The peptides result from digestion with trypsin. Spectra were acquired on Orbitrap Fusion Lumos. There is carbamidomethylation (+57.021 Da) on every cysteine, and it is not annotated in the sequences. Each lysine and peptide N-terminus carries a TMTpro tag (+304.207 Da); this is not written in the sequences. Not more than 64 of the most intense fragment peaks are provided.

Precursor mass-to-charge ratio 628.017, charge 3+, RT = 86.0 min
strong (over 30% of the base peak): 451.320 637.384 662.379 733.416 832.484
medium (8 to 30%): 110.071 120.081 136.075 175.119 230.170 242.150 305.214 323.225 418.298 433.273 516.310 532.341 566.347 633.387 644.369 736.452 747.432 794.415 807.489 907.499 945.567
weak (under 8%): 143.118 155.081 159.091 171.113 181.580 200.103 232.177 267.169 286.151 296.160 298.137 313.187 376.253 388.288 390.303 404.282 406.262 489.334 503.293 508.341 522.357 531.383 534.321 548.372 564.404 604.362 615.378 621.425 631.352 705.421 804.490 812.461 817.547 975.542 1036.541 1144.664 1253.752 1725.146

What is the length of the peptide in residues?
Peptide length = 13 residues.

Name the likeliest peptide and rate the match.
{"LNTNVELYQSLQR": 0.99}

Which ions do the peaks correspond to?
  305.21 cleaved tag
  418.30 b1
  136.08 Imm-Y
  747.43 b4
  794.42 y6
  175.12 y1
  532.34 b2
  907.50 y7
  633.39 b3
  1036.54 y8
  615.38 b3-H2O
  631.35 y5
  503.29 y4
  390.30 a1
  975.54 b6
  286.15 y2-NH3